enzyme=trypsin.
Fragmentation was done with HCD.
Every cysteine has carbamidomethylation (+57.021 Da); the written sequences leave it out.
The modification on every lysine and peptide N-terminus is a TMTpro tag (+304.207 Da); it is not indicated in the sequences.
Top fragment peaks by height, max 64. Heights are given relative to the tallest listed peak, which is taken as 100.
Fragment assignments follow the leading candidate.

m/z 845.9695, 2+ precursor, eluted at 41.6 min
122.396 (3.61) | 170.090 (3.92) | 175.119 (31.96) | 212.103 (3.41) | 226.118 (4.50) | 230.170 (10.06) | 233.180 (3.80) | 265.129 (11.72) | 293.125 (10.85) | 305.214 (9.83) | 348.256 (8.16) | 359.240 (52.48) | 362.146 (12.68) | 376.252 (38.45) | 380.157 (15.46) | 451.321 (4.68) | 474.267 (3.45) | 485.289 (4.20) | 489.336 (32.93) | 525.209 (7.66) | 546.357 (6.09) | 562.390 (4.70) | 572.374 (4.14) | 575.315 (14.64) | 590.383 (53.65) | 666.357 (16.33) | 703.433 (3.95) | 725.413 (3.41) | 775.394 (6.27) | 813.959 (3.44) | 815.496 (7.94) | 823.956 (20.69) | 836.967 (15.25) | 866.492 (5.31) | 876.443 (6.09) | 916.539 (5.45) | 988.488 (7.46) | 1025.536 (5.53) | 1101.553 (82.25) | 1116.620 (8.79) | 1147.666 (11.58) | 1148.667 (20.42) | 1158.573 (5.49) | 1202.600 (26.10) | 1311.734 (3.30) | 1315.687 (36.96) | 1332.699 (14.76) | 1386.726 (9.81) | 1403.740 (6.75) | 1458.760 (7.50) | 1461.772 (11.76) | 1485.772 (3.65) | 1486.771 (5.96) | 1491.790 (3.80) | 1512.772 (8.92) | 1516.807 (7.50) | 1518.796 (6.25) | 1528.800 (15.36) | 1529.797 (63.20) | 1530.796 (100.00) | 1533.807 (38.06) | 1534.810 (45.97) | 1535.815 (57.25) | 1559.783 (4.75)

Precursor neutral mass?
Taking the proton mass 1.00728 off the m/z and then multiplying by 2 gives 1689.924 Da.

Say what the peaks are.
175.119 y1
226.118 internal-PQ
305.214 cleaved tag
348.256 a1
359.240 y3
376.252 b1
474.267 y4
489.336 b2
562.390 a3
572.374 b3-H2O
575.315 y5
590.383 b3
775.394 y7
815.496 b5
836.967 parent-H2O²⁺
876.443 y8
916.539 b6
1101.553 y10
1116.620 b8
1202.600 y11
1315.687 y12
1332.699 b10
1403.740 b11
1516.807 b12

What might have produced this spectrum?
  ALTPQTAETDAIR (0.99)

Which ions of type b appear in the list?
b1, b2, b3, b5, b6, b8, b10, b11 and b12.

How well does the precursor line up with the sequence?
The m/z should be 845.9684 in theory, so the error is +1.3 ppm.

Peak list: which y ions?
y1, y3, y4, y5, y7, y8, y10, y11 and y12.